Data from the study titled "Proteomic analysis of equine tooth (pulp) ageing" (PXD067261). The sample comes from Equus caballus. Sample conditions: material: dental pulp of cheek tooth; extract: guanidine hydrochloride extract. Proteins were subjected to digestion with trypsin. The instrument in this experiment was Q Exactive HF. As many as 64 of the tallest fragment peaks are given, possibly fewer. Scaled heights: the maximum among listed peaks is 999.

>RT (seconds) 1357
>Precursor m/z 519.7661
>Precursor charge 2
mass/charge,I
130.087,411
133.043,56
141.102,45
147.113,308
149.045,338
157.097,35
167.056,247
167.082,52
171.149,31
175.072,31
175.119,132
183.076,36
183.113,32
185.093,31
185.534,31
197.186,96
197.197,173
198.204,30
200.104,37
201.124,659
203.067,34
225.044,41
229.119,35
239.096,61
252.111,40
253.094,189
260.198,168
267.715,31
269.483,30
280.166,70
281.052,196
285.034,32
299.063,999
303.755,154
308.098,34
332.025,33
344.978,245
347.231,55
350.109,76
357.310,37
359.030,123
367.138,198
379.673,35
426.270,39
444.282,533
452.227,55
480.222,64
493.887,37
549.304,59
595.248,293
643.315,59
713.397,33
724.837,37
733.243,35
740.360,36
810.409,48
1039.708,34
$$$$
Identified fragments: y1 (147.113), y2 (260.198), y3 (347.231), y4 (444.282), y7 (810.409), b2 (229.119), b4 (480.222), b5 (595.248), y1-NH3 (130.087), y4-H2O (426.270), a2 (201.124), a4 (452.227), internal-NHD (367.138)
Best hit: DINHDPSLK
Probability correct: 0.99
Alternative assignments: none close
Modified residues: none; Mass error: +3.3 ppm; Matched intensity: 40%; Neutral mass: 1037.518 Da